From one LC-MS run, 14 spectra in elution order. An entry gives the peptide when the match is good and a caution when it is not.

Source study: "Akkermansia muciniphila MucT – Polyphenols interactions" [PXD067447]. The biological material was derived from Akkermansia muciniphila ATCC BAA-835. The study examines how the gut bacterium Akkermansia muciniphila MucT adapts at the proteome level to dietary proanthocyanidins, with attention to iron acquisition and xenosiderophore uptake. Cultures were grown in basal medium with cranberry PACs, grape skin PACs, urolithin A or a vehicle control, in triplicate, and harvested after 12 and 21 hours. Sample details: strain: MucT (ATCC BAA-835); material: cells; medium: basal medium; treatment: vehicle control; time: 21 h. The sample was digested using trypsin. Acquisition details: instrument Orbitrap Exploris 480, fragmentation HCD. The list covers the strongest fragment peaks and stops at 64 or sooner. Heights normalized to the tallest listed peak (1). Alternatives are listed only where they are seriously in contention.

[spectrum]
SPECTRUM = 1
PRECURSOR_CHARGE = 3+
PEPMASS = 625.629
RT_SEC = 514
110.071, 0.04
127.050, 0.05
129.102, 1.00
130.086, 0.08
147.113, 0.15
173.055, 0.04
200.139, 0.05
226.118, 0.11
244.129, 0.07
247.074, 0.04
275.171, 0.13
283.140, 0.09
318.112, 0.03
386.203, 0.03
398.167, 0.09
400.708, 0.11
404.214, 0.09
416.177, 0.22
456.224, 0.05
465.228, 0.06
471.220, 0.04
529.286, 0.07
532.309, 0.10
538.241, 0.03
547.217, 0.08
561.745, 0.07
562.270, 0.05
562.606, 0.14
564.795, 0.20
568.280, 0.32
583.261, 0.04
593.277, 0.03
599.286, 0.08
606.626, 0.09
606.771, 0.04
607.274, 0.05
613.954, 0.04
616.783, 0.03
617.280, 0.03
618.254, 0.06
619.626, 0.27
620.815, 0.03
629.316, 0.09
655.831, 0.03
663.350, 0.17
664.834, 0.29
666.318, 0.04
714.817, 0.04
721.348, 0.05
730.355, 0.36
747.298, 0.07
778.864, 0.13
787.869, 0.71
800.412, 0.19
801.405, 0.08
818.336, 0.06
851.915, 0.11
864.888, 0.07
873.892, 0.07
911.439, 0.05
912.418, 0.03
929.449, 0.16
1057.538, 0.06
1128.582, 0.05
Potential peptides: {"GDKDMAEAKEHMKEGAK": "confident, 99%"}
Calculated monoisotopic mass: 1873.8662 Da
Labelled peaks: imm H = 110.071, y1-H2O = 129.102, y1-NH3 = 130.086, y1 = 147.113, b2 = 173.055, y2-H2O = 200.139, internal DK = 244.129, internal DM = 247.074, y3 = 275.171, b3-H2O = 283.140, internal DMA = 318.112, y4-H2O = 386.203, b4-H2O = 398.167, y7^2+ = 400.708, y4 = 404.214, b4 = 416.177, y8-H2O^2+ = 456.224, y8^2+ = 465.228, y5 = 532.309, b10^2+ = 538.241, b5 = 547.217, y10^2+ = 564.795, y15^3+ = 568.280, y16^3+ = 606.626, b11^2+ = 606.771, b11^2+ iso1 = 607.274, b6 = 618.254, parent-H2O^3+ = 619.626, y11^2+ = 629.316, y12-H2O^2+ = 655.831, y6 = 663.350, y12^2+ = 664.834, y13-H2O^2+ = 721.348, y13^2+ = 730.355, b7 = 747.298, y14-H2O^2+ = 778.864, y14^2+ = 787.869, y7 = 800.412, b8 = 818.336, y15^2+ = 851.915, b16^2+ = 864.888, y8-H2O = 911.439, y8-NH3 = 912.418, y8 = 929.449, y9 = 1057.538, y10 = 1128.582

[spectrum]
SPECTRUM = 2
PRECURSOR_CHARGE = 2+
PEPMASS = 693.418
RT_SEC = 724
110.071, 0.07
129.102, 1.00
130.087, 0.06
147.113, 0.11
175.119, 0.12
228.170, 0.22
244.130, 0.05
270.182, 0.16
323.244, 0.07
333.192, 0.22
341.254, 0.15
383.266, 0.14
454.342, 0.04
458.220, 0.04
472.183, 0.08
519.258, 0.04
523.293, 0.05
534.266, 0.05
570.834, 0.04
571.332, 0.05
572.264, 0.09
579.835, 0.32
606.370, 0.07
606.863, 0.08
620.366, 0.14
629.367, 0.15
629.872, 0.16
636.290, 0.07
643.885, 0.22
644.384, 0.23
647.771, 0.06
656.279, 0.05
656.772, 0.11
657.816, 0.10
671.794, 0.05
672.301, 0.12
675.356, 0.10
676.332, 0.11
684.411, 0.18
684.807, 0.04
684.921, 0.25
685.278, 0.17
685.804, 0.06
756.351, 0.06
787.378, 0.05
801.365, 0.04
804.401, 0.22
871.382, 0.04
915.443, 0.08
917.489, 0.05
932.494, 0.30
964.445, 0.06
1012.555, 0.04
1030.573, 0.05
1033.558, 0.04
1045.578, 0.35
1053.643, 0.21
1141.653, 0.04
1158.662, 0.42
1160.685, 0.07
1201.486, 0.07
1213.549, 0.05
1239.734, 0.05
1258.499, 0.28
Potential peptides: {"VKLLKERGEWK": "confident, 99%"}
Calculated monoisotopic mass: 1384.8191 Da
Labelled peaks: y1-H2O = 129.102, y1-NH3 = 130.087, y1 = 147.113, b2 = 228.170, b3-H2O = 323.244, y2 = 333.192, b3 = 341.254, b4 = 454.342, y4 = 519.258, y8^2+ = 523.293, y9-H2O^2+ = 570.834, y9-H2O^2+ iso1 = 571.332, y9^2+ = 579.835, b10^2+ = 620.366, y10^2+ = 643.885, y10^2+ iso1 = 644.384, y5 = 675.356, parent-H2O^2+ = 684.411, y6-NH3 = 787.378, y6 = 804.401, y7 = 932.494, y8 = 1045.578, b9 = 1053.643, y9 = 1158.662, b10 = 1239.734

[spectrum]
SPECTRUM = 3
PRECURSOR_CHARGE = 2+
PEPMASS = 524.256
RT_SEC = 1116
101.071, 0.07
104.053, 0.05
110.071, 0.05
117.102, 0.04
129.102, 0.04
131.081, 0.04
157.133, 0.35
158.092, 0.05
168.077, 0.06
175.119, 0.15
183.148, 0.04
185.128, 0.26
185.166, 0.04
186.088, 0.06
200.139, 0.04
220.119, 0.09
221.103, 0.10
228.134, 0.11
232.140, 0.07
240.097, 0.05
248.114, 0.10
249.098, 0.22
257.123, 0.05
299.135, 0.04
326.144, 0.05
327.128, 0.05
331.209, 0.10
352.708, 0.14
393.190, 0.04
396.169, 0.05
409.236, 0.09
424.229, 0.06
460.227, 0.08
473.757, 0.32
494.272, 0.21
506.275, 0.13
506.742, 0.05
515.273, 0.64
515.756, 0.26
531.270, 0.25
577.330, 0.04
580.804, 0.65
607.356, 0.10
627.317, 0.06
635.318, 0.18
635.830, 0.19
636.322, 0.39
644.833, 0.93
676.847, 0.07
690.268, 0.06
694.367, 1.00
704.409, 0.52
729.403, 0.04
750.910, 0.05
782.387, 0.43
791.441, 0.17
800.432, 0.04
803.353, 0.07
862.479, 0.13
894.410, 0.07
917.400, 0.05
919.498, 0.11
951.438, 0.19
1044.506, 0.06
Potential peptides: {"QHFELMSR": "confident, 99%"}
Calculated monoisotopic mass: 1046.4967 Da
Labelled peaks: a1 = 101.071, imm M = 104.053, imm H = 110.071, y1-NH3 = 158.092, y1 = 175.119, b2-H2O = 248.114, b2-NH3 = 249.098, y3 = 393.190, b3-NH3 = 396.169, y7^2+ = 460.227, y4 = 506.275, y5 = 635.318, y6 = 782.387
Further peaks fit a co-eluting peptide: QGASPLYVGR [z=2] - b2 = 186.088, y2 = 232.140, b3 = 257.123, y3 = 331.209, y4 = 494.272, y5 = 607.356, y6 = 704.409, y7 = 791.441, y8 = 862.479, y9 = 919.498

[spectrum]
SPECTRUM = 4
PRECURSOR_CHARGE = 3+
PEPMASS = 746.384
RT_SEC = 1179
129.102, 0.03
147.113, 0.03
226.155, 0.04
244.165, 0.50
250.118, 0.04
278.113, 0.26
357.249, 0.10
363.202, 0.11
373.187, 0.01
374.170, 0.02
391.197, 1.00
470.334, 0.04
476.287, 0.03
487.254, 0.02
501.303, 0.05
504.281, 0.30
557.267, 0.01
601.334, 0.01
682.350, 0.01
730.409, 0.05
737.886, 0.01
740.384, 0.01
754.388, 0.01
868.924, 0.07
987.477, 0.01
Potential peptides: {"STRPDIKLGICGEHGGDPASVK": "possible, 60%"}
Labelled peaks: y1-H2O = 129.102, y1 = 147.113, y5 = 501.303, b5 = 557.267, parent-H2O^3+ = 740.384, b14^2+ = 754.388, b17^2+ = 868.924, b20-H2O^2+ = 987.477

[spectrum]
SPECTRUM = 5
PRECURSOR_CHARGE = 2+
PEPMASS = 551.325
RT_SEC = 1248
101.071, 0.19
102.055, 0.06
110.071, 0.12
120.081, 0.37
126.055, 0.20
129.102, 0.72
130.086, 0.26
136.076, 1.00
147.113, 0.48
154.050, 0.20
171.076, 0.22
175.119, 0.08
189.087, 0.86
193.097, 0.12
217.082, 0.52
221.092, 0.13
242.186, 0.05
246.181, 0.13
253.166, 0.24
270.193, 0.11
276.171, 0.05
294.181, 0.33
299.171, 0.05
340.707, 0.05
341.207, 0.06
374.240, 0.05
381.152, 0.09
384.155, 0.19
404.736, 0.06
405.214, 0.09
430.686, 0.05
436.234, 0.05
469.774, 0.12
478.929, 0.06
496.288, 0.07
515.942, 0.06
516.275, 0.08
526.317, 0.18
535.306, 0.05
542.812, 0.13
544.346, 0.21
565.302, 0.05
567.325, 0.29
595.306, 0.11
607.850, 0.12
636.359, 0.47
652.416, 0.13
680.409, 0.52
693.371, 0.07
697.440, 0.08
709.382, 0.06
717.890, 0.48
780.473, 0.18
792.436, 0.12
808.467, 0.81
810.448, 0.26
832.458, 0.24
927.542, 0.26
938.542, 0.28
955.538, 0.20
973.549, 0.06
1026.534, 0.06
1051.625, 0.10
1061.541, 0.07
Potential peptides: {"LRPEALQFK": "confident, 99%"}
Calculated monoisotopic mass: 1100.6342 Da
Labelled peaks: imm Q = 101.071, imm E = 102.055, imm F = 120.081, y1-H2O = 129.102, y1-NH3 = 130.086, y1 = 147.113, b2-NH3 = 253.166, b2 = 270.193, y2-H2O = 276.171, y2 = 294.181, b6^2+ = 340.707, b7^2+ = 404.736, y3-NH3 = 405.214, b4 = 496.288, parent-NH3^2+ = 542.812, b5 = 567.325, a6 = 652.416, b6 = 680.409, a7 = 780.473, b7 = 808.467, y7 = 832.458, a8 = 927.542, b8 = 955.538
Further peaks fit a co-eluting peptide: SEYGYLKEHGLQVK [z=3] - b2 = 217.082, y2 = 246.181, y3 = 374.240, y5 = 544.346, y7 = 810.448, y8 = 938.542, y9 = 1051.625

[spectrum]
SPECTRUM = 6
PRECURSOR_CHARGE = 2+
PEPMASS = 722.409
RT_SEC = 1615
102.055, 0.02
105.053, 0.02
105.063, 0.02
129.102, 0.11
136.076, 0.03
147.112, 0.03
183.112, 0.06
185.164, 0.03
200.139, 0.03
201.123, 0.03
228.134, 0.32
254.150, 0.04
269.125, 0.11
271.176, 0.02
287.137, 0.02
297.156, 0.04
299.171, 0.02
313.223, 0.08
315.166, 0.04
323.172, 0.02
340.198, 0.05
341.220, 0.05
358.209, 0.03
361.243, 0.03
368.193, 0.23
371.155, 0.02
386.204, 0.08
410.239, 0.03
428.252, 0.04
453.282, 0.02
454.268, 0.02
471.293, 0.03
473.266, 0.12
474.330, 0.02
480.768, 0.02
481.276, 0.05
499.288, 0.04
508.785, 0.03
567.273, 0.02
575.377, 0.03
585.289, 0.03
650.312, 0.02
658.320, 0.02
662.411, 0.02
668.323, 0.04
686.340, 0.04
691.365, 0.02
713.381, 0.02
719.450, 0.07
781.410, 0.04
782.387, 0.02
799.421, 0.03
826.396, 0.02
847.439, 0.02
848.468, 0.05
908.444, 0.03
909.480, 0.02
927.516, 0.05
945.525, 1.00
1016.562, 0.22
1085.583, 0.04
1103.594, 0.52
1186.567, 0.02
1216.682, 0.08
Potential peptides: {"AGVISAPEGSTLTLK": "confident, 99%"}
Calculated monoisotopic mass: 1442.7981 Da
Labelled peaks: imm E = 102.055, y1-H2O = 129.102, y1 = 147.112, internal IS-H2O = 183.112, a3 = 200.139, internal IS = 201.123, b3 = 228.134, a4 = 313.223, b4 = 341.220, y3 = 361.243, internal PEGS = 371.155, b5-H2O = 410.239, b5 = 428.252, a6 = 471.293, y9^2+ = 473.266, y4 = 474.330, b6-H2O = 481.276, b6 = 499.288, y10^2+ = 508.785, y5 = 575.377, internal PEGSTL = 585.289, y6 = 662.411, y8 = 848.468, y9-H2O = 927.516, y9 = 945.525, y10 = 1016.562, y11-H2O = 1085.583, y11 = 1103.594, y12 = 1216.682

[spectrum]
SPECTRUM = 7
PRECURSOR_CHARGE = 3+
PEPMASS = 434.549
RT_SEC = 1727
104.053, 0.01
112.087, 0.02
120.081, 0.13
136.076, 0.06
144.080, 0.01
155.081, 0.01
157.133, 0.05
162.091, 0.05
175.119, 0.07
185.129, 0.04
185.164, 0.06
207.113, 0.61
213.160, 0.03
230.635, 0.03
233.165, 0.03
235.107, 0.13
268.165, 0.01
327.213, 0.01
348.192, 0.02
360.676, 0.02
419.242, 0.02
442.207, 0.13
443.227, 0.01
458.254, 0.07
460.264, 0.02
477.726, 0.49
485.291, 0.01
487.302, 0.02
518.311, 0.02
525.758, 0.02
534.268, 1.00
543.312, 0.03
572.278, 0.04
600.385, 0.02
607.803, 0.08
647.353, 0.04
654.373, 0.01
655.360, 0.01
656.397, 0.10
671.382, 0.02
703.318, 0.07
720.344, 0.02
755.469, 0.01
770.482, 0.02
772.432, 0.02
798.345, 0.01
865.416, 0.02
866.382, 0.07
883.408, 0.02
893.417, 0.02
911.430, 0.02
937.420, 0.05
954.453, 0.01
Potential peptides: {"SFLAYMERER": "confident, 99%"}
Calculated monoisotopic mass: 1300.6234 Da
Labelled peaks: imm M = 104.053, imm R-NH3 = 112.087, imm F = 120.081, imm Y = 136.076, internal LA-CO = 157.133, y1 = 175.119, internal LA = 185.129, a2 = 207.113, y3^2+ = 230.635, b2 = 235.107, b3 = 348.192, y5^2+ = 360.676, y6^2+ = 442.207, y3 = 460.264, y7^2+ = 477.726, y8-NH3^2+ = 525.758, y8^2+ = 534.268, y4-NH3 = 572.278, y9^2+ = 607.803, y5-NH3 = 703.318, y5 = 720.344, y6-NH3 = 866.382, y6 = 883.408, y7-NH3 = 937.420, y7 = 954.453

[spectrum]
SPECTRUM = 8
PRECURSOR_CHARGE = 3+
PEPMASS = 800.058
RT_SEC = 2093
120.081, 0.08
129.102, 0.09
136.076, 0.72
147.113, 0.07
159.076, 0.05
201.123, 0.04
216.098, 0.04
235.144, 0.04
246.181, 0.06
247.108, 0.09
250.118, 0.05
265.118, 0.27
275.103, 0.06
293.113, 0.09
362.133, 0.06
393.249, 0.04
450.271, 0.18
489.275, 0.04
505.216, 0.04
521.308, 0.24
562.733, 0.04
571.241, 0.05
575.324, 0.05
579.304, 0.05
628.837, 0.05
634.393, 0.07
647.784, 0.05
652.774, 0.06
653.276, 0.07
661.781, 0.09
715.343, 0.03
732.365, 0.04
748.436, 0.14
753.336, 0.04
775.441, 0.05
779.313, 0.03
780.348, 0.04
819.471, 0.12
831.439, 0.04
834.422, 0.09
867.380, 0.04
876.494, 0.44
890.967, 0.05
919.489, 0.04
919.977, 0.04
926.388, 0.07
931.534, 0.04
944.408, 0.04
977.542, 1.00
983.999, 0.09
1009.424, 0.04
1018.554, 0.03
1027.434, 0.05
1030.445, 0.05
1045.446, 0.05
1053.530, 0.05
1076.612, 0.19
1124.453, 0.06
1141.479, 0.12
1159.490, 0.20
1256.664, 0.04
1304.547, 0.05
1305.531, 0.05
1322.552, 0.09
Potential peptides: {"EYSSDKSFTNYVTGANIAGFVK": "confident, 99%"}
Calculated monoisotopic mass: 2397.1489 Da
Labelled peaks: imm F = 120.081, y1-H2O = 129.102, imm Y = 136.076, y1 = 147.113, internal TG = 159.076, internal VT = 201.123, internal TN = 216.098, y2 = 246.181, a2 = 265.118, b2-H2O = 275.103, b2 = 293.113, b3-H2O = 362.133, y3 = 393.249, y4 = 450.271, y10^2+ = 489.275, y5 = 521.308, b10-H2O^2+ = 571.241, y6 = 634.393, b11-H2O^2+ = 652.774, b11-H2O^2+ iso1 = 653.276, b11^2+ = 661.781, y7 = 748.436, b7-H2O = 779.313, y8 = 819.471, y9 = 876.494, b8-H2O = 926.388, y10 = 977.542, b9-H2O = 1027.434, b9 = 1045.446, y20^2+ = 1053.530, y11 = 1076.612, b10-H2O = 1141.479, b10 = 1159.490, b11-H2O = 1304.547, b11-NH3 = 1305.531, b11 = 1322.552
Further peaks fit a co-eluting peptide: GAPPRAHYAVHVPGGEAIGELTSGVLSPSLMK [z=4] - y5 = 575.324, y7 = 775.441, y9 = 931.534, y10 = 1018.554, b12 = 1256.664

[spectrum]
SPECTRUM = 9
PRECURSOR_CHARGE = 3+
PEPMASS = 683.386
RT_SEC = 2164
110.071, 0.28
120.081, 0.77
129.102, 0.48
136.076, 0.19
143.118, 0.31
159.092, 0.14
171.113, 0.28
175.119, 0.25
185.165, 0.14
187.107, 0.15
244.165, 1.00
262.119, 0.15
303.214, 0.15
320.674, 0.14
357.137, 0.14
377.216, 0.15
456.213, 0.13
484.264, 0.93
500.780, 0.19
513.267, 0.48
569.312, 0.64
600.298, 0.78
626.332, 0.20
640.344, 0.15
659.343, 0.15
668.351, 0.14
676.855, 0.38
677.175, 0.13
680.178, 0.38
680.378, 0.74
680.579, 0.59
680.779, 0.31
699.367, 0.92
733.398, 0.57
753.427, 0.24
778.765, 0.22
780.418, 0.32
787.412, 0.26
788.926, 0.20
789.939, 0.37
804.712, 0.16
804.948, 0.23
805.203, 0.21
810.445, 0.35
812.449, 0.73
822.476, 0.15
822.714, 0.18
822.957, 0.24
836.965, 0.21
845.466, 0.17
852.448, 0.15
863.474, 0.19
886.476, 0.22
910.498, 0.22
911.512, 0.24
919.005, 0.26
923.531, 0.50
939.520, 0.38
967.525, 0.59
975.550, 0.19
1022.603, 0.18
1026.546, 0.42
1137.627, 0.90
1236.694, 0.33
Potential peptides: {"VAPVRATDLVDVIVSGPDPK": "confident, 99%"}
Calculated monoisotopic mass: 2047.1314 Da
Labelled peaks: y1-H2O = 129.102, a2 = 143.118, b2 = 171.113, internal VS = 187.107, y2 = 244.165, internal SGPD = 357.137, y5 = 513.267, b11^2+ = 569.312, y6 = 600.298, internal PVRATD = 640.344, y7 = 699.367, b8 = 810.445, y8 = 812.449, b17-NH3^2+ = 836.965, y9 = 911.512, b9 = 923.531, y18^2+ = 939.520, b10 = 1022.603, y10 = 1026.546, b11 = 1137.627, b12 = 1236.694

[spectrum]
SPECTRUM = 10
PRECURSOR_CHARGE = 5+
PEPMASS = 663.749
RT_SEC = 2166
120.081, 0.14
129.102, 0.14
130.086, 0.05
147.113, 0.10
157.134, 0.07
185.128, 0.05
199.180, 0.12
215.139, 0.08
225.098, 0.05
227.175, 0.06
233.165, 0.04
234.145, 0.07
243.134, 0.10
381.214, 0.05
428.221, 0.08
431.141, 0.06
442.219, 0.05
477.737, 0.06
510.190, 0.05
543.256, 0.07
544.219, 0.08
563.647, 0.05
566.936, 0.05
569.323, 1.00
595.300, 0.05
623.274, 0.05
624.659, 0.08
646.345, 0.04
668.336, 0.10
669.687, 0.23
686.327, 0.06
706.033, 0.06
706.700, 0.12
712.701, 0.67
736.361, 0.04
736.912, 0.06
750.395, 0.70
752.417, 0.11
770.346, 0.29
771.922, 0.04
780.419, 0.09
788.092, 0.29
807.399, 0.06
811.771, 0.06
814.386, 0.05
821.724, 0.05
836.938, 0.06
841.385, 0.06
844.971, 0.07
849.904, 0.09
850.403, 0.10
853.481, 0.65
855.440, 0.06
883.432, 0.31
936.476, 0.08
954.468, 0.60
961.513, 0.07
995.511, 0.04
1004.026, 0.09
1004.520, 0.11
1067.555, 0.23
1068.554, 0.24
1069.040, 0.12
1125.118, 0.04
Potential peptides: {"SHGSFAVIAHVHPDGDAIGSTLALGEALKQMGK": "possible, 60%"}
Labelled peaks: imm F = 120.081, y1-H2O = 129.102, y1-NH3 = 130.086, y1 = 147.113, b2 = 225.098, b16^3+ = 543.256, b17^3+ = 566.936, b7 = 686.327, y15^2+ = 752.417, b16^2+ = 814.386, b17^2+ = 849.904, b17^2+ iso1 = 850.403, y9 = 961.513

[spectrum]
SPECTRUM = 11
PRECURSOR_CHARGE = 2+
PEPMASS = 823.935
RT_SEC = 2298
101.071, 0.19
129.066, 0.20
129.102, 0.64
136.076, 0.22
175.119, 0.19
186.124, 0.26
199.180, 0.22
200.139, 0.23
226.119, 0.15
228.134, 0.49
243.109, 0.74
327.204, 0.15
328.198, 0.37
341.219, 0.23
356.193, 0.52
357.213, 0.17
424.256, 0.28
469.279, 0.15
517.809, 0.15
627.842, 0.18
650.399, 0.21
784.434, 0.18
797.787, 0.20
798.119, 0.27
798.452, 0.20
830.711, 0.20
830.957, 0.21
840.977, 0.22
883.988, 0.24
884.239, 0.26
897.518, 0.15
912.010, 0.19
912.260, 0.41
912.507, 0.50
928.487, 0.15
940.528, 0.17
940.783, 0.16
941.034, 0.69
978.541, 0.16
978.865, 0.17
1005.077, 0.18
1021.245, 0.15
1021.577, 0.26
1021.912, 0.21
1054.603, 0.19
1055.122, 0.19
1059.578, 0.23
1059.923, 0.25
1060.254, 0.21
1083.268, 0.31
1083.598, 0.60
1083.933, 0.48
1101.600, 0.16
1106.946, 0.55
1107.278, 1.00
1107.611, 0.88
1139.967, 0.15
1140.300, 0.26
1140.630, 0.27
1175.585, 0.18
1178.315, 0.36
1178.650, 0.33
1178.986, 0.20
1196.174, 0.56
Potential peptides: {"ASTLVNLLNDAEKCR": "possible, 60%"}
Labelled peaks: y1 = 175.119, y10 = 1175.585

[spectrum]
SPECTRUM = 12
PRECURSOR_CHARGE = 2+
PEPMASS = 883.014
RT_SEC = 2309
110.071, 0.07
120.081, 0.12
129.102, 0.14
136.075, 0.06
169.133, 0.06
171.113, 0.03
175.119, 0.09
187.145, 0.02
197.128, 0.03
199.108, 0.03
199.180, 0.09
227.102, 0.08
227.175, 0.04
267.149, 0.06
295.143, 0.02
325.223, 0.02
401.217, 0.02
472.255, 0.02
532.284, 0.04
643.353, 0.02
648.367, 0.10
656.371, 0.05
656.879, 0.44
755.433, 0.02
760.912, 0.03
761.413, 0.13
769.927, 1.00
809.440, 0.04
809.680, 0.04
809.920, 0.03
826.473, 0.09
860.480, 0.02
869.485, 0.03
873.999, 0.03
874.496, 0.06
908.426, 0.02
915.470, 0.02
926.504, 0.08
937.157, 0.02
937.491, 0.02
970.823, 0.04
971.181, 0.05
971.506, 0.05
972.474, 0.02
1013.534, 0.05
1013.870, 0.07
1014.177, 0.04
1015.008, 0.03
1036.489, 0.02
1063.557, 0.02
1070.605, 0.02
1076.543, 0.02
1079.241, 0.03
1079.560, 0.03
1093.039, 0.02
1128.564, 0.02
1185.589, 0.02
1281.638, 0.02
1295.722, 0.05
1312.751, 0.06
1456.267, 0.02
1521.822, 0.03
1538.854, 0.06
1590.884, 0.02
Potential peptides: {"IIPEPQMLINVVSRR": "probable, 90%"}
Calculated monoisotopic mass: 1764.0080 Da
Labelled peaks: y1 = 175.119, internal PE-CO = 199.108, a2 = 199.180, internal PE = 227.102, b2 = 227.175, y11-NH3^2+ = 648.367, y11^2+ = 656.879, y13-NH3^2+ = 761.413, y13^2+ = 769.927, y14^2+ = 826.473, parent-H2O^2+ = 873.999, parent-NH3^2+ = 874.496, y9-NH3 = 1070.605, y11-NH3 = 1295.722, y11 = 1312.751, y13-NH3 = 1521.822, y13 = 1538.854
Further peaks fit a co-eluting peptide: FFPVKTTSDLFLLRSDAIAVDEHGNVALAPER [z=4] - b2 = 295.143, y3 = 401.217, y4 = 472.255, y6 = 656.371, y8 = 869.485, y9 = 926.504, y10 = 1063.557

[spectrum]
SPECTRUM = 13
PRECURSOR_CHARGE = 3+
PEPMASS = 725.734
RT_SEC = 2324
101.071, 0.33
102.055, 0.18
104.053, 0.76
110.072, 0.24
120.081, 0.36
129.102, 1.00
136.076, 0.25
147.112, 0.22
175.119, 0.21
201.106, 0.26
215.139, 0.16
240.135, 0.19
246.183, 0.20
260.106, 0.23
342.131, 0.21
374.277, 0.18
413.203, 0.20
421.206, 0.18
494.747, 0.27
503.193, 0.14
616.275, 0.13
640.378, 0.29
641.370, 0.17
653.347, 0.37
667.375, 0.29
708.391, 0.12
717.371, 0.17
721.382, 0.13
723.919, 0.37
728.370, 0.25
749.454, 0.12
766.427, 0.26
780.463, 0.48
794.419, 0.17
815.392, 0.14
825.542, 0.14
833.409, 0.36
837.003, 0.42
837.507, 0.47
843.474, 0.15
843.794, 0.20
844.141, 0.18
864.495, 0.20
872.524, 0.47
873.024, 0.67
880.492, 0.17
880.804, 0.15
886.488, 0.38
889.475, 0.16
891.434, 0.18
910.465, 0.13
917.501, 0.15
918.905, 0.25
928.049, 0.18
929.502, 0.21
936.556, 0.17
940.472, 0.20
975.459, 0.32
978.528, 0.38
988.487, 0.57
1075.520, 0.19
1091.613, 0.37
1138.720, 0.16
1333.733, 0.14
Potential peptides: {"GDMQALLLNKINDEFVKVK": "confident, 99%"}
Calculated monoisotopic mass: 2174.1769 Da
Labelled peaks: imm Q = 101.071, imm E = 102.055, imm M = 104.053, imm F = 120.081, y1-H2O = 129.102, y1 = 147.112, y2 = 246.183, y3 = 374.277, b5 = 503.193, b6 = 616.275, y11^2+ = 667.375, y12^2+ = 723.919, y6 = 749.454, y13^2+ = 780.463, y14^2+ = 837.003, y14^2+ iso1 = 837.507, y7 = 864.495, y15^2+ = 872.524, y15^2+ iso1 = 873.024, y16-NH3^2+ = 928.049, y16^2+ = 936.556, y8 = 978.528, y9 = 1091.613, y11 = 1333.733

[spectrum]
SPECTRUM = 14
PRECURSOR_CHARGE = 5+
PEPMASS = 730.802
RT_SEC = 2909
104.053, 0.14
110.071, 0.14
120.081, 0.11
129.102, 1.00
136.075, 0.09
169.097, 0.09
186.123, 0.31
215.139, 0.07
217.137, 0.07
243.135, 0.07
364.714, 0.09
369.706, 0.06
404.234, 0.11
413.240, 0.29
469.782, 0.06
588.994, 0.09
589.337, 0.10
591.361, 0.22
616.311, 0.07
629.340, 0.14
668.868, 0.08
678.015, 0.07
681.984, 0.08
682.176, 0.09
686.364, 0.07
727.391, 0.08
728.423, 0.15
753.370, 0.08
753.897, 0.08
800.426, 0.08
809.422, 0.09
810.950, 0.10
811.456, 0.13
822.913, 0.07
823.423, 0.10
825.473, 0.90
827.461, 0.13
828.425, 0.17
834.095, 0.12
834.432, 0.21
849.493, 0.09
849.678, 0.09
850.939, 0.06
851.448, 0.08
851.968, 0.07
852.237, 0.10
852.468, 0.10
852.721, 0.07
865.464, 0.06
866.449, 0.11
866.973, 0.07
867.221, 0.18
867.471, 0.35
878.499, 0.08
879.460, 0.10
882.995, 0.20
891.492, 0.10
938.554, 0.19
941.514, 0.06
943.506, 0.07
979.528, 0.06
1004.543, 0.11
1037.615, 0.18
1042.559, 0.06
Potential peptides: {"GKADYAFLLHDLYHLKPDGIMTIVLPHGVLFR": "probable, 90%"}
Calculated monoisotopic mass: 3648.9643 Da
Labelled peaks: imm M = 104.053, imm H = 110.071, b3-H2O^2+ = 120.081, imm Y = 136.075, b2-NH3 = 169.097, b2 = 186.123, internal TI = 215.139, y6^2+ = 364.714, y7^2+ = 413.240, y8^2+ = 469.782, y16^3+ = 588.994, y5 = 591.361, b11^2+ = 616.311, b16^3+ = 629.340, parent-NH3^5+ = 727.391, y6 = 728.423, b7 = 753.370, b21^3+ = 800.426, b14^2+ = 822.913, y7 = 825.473, b22^3+ = 834.095, b22^3+ iso1 = 834.432, b8 = 866.449, b15^2+ = 879.460, y16^2+ = 882.995, y8 = 938.554, b16^2+ = 943.506, b9 = 979.528, y9 = 1037.615